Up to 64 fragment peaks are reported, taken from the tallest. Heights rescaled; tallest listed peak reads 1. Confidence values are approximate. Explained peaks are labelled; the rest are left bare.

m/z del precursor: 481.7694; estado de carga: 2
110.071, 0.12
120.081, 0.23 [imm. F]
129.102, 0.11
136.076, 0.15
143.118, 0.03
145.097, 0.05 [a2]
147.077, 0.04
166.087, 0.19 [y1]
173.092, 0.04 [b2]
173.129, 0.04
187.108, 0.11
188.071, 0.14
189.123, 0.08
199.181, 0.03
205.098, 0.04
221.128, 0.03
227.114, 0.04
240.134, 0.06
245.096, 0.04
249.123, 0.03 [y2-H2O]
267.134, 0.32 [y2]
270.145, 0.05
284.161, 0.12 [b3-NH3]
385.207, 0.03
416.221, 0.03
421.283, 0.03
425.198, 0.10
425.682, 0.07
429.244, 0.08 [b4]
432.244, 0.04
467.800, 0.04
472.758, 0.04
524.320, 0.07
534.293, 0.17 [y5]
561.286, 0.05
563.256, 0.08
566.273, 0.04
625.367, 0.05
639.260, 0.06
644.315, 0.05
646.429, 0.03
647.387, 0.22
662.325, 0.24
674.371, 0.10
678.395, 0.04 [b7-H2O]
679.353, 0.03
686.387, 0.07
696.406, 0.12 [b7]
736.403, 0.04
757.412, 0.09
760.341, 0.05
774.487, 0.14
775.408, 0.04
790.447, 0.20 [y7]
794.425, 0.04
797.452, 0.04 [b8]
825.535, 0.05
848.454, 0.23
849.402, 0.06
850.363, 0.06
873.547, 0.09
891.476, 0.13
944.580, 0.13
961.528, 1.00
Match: ATKQPGITF
Certainty: high, 99%
Alternatives: none in contention
Mods: none; Chemical formula: C44H71N11O13; Calculated monoisotopic mass: 961.5233 Da; Cleavages seen: 4 of 8; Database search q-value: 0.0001; Protein: Cathepsin D (CTSD, P07339); Residues: 182-190; Precursor neutral mass: 961.524 Da; Residues the ladder does not order: A1-T2, K3-Q4, P5-I7

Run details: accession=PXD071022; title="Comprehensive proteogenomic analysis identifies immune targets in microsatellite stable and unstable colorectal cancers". The sample analysed here came from Homo sapiens. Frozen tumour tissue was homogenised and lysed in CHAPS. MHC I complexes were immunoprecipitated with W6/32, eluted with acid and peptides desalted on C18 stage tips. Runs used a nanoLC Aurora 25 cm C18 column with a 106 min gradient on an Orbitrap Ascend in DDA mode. Recorded for this sample: material: primary tumor tissue (colon); clinical group: colorectal adenocarcinoma; extract: HLA class I peptides (W6/32 immunoprecipitation). Protease: none. Instrument | Orbitrap Ascend.